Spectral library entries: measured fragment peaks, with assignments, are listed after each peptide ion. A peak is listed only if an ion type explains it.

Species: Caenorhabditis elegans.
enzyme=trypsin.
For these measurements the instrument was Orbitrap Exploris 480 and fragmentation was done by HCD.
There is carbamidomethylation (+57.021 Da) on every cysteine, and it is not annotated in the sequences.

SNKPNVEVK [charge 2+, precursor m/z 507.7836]
-----
685.3849=100 = y(6)
129.1015=98 = y(1)-H2O
147.1122=26 = y(1)
246.1786=23 = y(2)
813.4798=16 = y(7)
440.2133=16 = PNVE internal
407.2420=14 = y(7)++
313.1482=13 = b(3)-NH3
499.2659=12 = precursor-NH3++
202.0815=11 = b(2)
130.0859=10 = y(1)-NH3
769.3806=7 = b(7)
311.1712=7 = PNV internal
539.2808=6 = PNVEV internal
375.2215=6 = y(3)
588.3329=6 = y(5)
474.2925=6 = y(4)
464.2643=5 = y(8)++
667.3725=5 = y(6)-H2O
185.0551=4 = b(2)-NH3
343.1938=3 = y(6)++
330.1757=3 = b(3)
228.1716=3 = y(2)-H2O
-----
ID confidence: 0.99

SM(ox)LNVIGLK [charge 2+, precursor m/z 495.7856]
-----
756.4930=100 = y(7)
235.0730=63 = b(2)
463.7839=52 = precursor-CH4SO++
643.4101=49 = y(6)
147.1122=39 = y(1)
317.2171=39 = y(3)
171.0755=36 = b(2)-CH4SO
129.1016=28 = y(1)-H2O
430.2987=26 = y(4)
130.0857=18 = y(1)-NH3
327.2011=15 = LNV internal
529.3681=15 = y(5)
348.1580=13 = b(3)
284.1599=8 = b(3)-CH4SO
384.2199=7 = NVIG internal
260.1964=6 = y(2)
462.1953=6 = b(4)
713.3664=5 = b(7)-H2O
-----
ID confidence: 0.99

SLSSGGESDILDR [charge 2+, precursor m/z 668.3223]
-----
173.1277=100 = a(2)
1135.5162=74 = y(11)
201.1227=39 = b(2)
961.4584=37 = y(9)
718.3701=21 = y(6)
904.4318=19 = y(8)
175.1181=16 = y(1)
288.1529=12 = b(3)
270.1444=10 = b(3)-H2O
403.2278=9 = y(3)
-----
ID confidence: 0.99

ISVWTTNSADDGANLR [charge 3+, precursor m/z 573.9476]
-----
760.3550=100 = y(7)
530.3027=61 = y(5)
645.3285=45 = y(6)
175.1189=40 = y(1)
159.0904=26 = imm. W
201.1219=26 = b(2)
282.1773=21 = b(3)-H2O
831.3816=20 = y(8)
918.4148=20 = y(9)
402.2416=20 = y(3)
173.1271=15 = a(2)
473.2806=14 = y(4)
688.3537=12 = b(6)
742.3329=12 = y(7)-H2O
486.2699=9 = b(4)
183.1097=8 = b(2)-H2O
587.3127=8 = b(5)
-----
ID confidence: 0.99

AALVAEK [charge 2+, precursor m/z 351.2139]
-----
347.1920=100 = y(3)
446.2593=90 = y(4)
147.1122=87 = y(1)
143.0810=86 = b(2)
559.3412=85 = y(5)
129.1014=82 = y(1)-H2O
258.1436=77 = y(2)-H2O
130.0862=41 = y(1)-NH3
214.6320=33 = y(4)-H2O++
630.3830=32 = y(6)
276.1527=31 = y(2)
-----
ID confidence: 0.98